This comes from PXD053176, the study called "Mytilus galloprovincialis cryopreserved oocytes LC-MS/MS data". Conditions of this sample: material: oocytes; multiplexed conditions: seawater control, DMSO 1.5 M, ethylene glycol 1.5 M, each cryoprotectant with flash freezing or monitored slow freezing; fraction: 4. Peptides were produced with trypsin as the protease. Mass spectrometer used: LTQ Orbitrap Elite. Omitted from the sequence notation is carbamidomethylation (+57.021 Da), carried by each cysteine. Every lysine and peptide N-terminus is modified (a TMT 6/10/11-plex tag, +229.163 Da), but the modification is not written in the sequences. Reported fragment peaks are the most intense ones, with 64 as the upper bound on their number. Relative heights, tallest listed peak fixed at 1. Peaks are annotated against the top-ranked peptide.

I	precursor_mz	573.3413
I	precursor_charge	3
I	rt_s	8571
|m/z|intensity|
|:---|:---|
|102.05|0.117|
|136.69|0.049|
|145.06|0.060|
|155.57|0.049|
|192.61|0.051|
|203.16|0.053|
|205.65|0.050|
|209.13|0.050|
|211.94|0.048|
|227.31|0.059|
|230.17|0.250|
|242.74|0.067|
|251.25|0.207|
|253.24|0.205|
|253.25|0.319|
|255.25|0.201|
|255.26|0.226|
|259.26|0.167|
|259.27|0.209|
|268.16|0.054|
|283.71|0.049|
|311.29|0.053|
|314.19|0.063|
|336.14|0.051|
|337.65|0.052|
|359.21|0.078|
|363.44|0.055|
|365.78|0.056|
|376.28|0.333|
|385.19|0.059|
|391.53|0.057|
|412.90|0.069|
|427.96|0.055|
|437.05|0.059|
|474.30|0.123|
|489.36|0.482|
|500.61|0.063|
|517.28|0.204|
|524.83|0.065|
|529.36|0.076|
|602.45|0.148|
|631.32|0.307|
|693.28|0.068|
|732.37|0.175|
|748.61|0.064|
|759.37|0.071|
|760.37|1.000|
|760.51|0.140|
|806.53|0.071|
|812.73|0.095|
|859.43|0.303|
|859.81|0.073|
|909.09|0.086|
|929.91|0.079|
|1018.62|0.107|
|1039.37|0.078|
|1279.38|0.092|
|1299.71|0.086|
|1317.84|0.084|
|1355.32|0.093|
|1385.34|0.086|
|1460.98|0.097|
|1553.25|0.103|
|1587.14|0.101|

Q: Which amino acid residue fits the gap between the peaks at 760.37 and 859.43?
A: The spacing of 99.06 matches valine (V), whose residue mass is 99.07.

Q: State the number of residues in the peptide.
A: Length: 12 residues.

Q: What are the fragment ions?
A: 376.28 -> y1 +K | 489.36 -> y2 +L | 602.45 -> y3 +I | 760.51 -> y5 +SA | 359.21 -> b1 +E | 517.28 -> b3 +SA | 631.32 -> b4 +N | 760.37 -> b5 +E | 859.43 -> b6 +V | 732.37 -> a5 | 102.05 -> imm(E) | 230.17 -> whole tag

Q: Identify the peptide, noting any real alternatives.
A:
* ESANEVVSAILK (confident, 99%)

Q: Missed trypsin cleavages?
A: There are none.